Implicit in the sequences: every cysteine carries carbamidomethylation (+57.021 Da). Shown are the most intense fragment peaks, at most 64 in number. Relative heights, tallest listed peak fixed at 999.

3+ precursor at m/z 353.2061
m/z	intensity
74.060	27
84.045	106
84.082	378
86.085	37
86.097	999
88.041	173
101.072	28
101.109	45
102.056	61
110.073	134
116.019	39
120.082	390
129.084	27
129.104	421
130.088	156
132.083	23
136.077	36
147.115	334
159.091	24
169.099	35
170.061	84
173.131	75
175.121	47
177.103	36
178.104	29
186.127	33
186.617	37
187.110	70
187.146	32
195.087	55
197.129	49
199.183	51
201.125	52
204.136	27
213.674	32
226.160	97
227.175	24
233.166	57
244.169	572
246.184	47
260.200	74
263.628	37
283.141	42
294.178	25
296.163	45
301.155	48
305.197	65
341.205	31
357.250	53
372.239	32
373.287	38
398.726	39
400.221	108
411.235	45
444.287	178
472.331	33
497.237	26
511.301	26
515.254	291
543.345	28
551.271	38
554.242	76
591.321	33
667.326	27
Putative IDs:
* KGDVDVSLPK	99%
Modifications: none
Calculated mass: 1056.5815 Da
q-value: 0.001
Protein's organism: Homo sapiens
Precursor neutral mass: 1056.596 Da
Peptide ends: one end was not made by the enzyme
Order not fixed by the main ion series: K1-G2
Interpreted peaks:
74.060	27	y1++
84.045	106	?
84.082	378	imm. K-NH3
86.085	37	?
86.097	999	imm. L/I
88.041	173	imm. D
101.072	28	?
101.109	45	a1
102.056	61	?
110.073	134	?
116.019	39	?
120.082	390	?
129.084	27	?
129.104	421	y1-H2O
130.088	156	y1-NH3
132.083	23	?
136.077	36	?
147.115	334	y1
159.091	24	?
169.099	35	b2-NH3
170.061	84	?
173.131	75	internal-SL-CO
175.121	47	?
177.103	36	?
178.104	29	?
186.127	33	b2
186.617	37	?
187.110	70	internal-VS
187.146	32	?
195.087	55	?
197.129	49	?
199.183	51	?
201.125	52	internal-SL
204.136	27	?
213.674	32	?
226.160	97	?
227.175	24	?
233.166	57	?
244.169	572	y2
246.184	47	?
260.200	74	?
263.628	37	?
283.141	42	b3-H2O
294.178	25	?
296.163	45	?
301.155	48	b3
305.197	65	?
341.205	31	?
357.250	53	y3
372.239	32	?
373.287	38	?
398.726	39	b8-H2O++
400.221	108	b4
411.235	45	?
444.287	178	y4
472.331	33	?
497.237	26	b5-H2O
511.301	26	?
515.254	291	b5
543.345	28	y5
551.271	38	?
554.242	76	?
591.321	33	?
667.326	27	?

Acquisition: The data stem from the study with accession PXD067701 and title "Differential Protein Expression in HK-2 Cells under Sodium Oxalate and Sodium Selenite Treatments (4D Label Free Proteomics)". Species sampled: Homo sapiens. Sample conditions: strain: HK-2; material: cells; treatment: sodium oxalate. Proteolysis was carried out with trypsin. MS instrument: Q Exactive | fragmentation: HCD.